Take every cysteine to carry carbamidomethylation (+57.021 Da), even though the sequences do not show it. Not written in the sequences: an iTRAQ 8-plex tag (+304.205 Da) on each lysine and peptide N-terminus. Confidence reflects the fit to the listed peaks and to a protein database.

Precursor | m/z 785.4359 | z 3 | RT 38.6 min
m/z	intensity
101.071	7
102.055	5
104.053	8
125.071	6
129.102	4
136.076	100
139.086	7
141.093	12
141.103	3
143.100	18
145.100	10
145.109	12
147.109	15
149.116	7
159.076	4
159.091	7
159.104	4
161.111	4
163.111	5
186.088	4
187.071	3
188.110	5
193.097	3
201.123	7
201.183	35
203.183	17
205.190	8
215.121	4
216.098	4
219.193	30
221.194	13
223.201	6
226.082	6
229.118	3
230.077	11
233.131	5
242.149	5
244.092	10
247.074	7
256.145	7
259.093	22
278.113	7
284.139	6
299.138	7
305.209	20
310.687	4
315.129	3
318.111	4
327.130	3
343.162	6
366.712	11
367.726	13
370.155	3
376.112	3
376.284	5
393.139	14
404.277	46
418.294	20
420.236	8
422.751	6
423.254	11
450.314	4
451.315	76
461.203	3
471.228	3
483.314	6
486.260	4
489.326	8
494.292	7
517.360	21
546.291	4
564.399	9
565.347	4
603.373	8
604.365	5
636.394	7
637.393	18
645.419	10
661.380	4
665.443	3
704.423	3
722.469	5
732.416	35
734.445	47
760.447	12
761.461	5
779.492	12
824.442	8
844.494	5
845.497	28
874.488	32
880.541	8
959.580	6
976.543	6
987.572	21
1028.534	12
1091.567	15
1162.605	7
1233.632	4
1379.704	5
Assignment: VIQDNIYNDLQPWK
Confidence in the match: almost certain
Modifications: only the fixed ones
Elemental formula: C94[13C]14H168N26[15N]2O30
Theoretical neutral mass: 2353.2892 Da
Mass error: -1.4 ppm
Explained intensity: 42%
Cleavages seen: 10 of 13
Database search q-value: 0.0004
Species: Microcystis aeruginosa
Neutral mass: 2353.286 Da
Residues whose order the peaks leave open: Y7-D9, L10-Q11
Identified fragments:
- imm Q, 101.07
- imm Y, 136.08
- imm W, 159.09
- cleaved tag, 305.21
- y2-NH3++, 310.69
- internal-DNI, 343.16
- y3++, 367.73
- a1, 376.28
- internal-YND, 393.14
- b1, 404.28
- y1, 451.32
- b2, 517.36
- y2, 637.39
- b3, 645.42
- y3, 734.45
- b4, 760.45
- y4-H2O, 844.49
- b5, 874.49
- a6, 959.58
- b6, 987.57
- b9, 1379.70

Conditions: Species sampled: Microcystis aeruginosa. Conditions of this sample: strain: FACHB-905; material: cells; medium: BG-11 with varied phosphorus; time: 7 days; mixed conditions: phosphorus 5.4 mg/L (2 replicates), 0.054 mg/L (3 replicates), 0 mg/L (3 replicates); fraction: SCX fraction 5. Enzyme: trypsin. Precursors were fragmented using HCD; instrument: Q Exactive HF.